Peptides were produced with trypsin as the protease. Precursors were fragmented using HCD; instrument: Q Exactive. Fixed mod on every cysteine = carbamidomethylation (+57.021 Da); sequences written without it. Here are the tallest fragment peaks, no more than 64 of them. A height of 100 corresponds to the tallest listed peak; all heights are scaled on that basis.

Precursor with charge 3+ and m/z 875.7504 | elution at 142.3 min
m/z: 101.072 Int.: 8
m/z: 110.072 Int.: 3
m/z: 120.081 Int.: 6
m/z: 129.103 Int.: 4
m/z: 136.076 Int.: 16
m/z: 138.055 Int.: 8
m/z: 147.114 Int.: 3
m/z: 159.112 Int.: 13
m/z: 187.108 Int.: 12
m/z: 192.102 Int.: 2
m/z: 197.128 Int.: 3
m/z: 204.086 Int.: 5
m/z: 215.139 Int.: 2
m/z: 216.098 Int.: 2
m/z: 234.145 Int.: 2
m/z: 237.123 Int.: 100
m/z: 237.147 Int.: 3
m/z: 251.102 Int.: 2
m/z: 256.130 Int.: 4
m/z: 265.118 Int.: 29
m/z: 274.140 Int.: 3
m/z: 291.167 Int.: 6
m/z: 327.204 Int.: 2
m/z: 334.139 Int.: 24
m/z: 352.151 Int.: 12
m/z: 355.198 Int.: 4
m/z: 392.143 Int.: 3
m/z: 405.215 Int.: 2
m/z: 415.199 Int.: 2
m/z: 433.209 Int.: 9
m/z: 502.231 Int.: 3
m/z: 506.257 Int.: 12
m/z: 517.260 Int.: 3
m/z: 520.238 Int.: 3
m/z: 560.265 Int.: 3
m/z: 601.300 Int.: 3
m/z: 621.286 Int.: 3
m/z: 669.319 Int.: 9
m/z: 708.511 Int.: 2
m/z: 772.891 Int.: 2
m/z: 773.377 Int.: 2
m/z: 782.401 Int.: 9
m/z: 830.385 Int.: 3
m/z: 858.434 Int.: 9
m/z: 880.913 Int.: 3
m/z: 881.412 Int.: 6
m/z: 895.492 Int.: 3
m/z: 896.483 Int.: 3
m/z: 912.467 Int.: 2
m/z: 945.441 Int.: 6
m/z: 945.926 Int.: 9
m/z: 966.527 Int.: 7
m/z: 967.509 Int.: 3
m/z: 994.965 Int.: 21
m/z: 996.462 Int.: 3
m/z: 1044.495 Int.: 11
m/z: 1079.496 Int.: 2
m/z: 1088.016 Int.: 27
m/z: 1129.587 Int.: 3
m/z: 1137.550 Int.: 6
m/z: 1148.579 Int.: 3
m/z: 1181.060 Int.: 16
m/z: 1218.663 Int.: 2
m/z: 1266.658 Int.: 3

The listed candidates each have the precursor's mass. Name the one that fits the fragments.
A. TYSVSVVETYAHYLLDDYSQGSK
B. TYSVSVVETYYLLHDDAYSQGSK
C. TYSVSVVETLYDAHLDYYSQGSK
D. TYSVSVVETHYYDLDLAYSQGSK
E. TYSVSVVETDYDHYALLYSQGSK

Answer: E (TYSVSVVETDYDHYALLYSQGSK).

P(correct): 0.99
Peak annotations: 101.07 imm. Q, 110.07 imm. H, 129.10 y(1)-H2O, 136.08 imm. Y, 147.11 y(1), 159.11 internal-SV-CO, 187.11 internal-SV, 216.10 internal-SQ, 234.15 y(2), 237.12 a(2), 251.10 internal-YS, 265.12 b(2), 274.14 y(3)-NH3, 291.17 y(3), 334.14 b(3)-H2O, 352.15 b(3), 433.21 b(4)-H2O, 506.26 y(5), 520.24 b(5)-H2O, 669.32 y(6), 782.40 y(7), 830.39 y(14)++, 880.91 y(15)++, 881.41 y(15)++ iso1, 895.49 y(8), 945.44 y(16)++, 966.53 y(9), 994.97 y(17)++, 1044.50 y(18)++, 1079.50 y(19)-NH3++, 1088.02 y(19)++, 1129.59 y(10), 1137.55 y(20)++, 1181.06 y(21)++, 1266.66 y(11)